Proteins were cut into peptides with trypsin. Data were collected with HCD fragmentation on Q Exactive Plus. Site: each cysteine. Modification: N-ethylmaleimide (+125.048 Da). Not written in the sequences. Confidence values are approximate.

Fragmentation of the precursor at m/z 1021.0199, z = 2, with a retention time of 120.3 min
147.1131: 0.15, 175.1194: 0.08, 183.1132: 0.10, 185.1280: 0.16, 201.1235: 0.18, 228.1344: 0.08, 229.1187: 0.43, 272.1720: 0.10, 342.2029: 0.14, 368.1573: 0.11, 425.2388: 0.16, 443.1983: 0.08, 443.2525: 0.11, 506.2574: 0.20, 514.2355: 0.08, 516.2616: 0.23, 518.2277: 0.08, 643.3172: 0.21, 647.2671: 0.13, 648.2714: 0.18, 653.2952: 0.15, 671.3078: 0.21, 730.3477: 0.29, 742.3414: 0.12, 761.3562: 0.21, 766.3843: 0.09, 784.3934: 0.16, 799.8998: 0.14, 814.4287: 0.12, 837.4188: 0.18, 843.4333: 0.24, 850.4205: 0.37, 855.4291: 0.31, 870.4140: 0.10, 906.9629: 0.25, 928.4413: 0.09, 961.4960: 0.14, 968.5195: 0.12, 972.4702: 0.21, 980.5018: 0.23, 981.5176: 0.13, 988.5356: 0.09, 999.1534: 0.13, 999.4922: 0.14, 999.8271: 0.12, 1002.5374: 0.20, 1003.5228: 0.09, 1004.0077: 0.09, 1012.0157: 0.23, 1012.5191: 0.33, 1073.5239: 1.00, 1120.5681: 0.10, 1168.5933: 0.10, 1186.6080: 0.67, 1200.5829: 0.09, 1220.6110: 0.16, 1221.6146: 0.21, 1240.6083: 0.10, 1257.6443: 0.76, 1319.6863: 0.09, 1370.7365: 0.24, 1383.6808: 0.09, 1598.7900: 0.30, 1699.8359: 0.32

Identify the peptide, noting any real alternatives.
1. EVITCLAITELSHGSNTK, high, 99%

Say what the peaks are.
y1 at 147.1131, int LA at 185.1280, a2 at 201.1235, b2 at 229.1187, b3 at 342.2029, b4-H2O at 425.2388, int ITC at 443.1983, b4 at 443.2525, y5 at 506.2574, int TCLA at 514.2355, y6 at 643.3172, b5-H2O at 653.2952, b5 at 671.3078, y7 at 730.3477, b6-H2O at 766.3843, b6 at 784.3934, y14^2 at 799.8998, b7-H2O at 837.4188, y8 at 843.4333, y15^2 at 850.4205, b7 at 855.4291, y16^2 at 906.9629, b8 at 968.5195, y9 at 972.4702, precursor-H2O^2 at 1012.0157, precursor-H2O^2 isotope at 1012.5191, y10 at 1073.5239, y11-H2O at 1168.5933, y11 at 1186.6080, y12-NH3 at 1240.6083, y12 at 1257.6443, y13 at 1370.7365, y14 at 1598.7900, y15 at 1699.8359